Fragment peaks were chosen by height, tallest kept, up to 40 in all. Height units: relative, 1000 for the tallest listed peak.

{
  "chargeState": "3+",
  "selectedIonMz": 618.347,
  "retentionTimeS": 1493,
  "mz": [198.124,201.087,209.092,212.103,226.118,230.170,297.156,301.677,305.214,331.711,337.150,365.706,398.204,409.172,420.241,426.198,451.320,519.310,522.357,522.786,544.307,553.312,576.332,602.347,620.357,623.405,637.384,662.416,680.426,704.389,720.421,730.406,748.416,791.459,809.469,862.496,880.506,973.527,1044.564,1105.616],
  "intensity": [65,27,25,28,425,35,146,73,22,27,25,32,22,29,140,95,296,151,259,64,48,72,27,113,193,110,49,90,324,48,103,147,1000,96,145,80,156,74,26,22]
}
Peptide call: [TMTpro]-DVTQPQAEGTAK[TMTpro]
P(correct): 99%
Lower-ranked matches: none close
Modifications: a TMTpro tag on the N-terminus and a TMTpro tag on K12; Chemical formula: C67[13C]14H135N17[15N]4O27; Intensity explained: 91%; Source protein: Protein piccolo (Pclo, Q9QYX7); Protein positions: 1253-1264; Observed mass: 1852.019 Da; Order not fixed by the main ion series: P5-Q6
Assigned peaks: 451.320 is y1+, 522.357 is y2+, 623.405 is y3+, 680.426 is y4+, 809.469 is y5+, 880.506 is y6+, 1105.616 is y8+, 553.312 is y8++, 420.241 is b1+, 519.310 is b2+, 620.357 is b3+, 748.416 is b4+, 973.527 is b6+, 1044.564 is b7+, 662.416 is y4-H2O+, 331.711 is y4-H2O++, 791.459 is y5-H2O+, 862.496 is y6-H2O+, 544.307 is y8-H2O++, 602.347 is b3-H2O+, 730.406 is b4-H2O+, 720.421 is a4+, 198.124 is internal QP-CO, 201.087 is internal AE, 226.118 is internal QP, 297.156 is internal PQA, 426.198 is internal PQAE, 305.214 is intact tag

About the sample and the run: Origin (species): Mus musculus. Sample conditions: extract: streptavidin-enriched biotinylated proteins; fraction: fraction 4. The peptides result from digestion with trypsin. The experiment used HCD for fragmentation.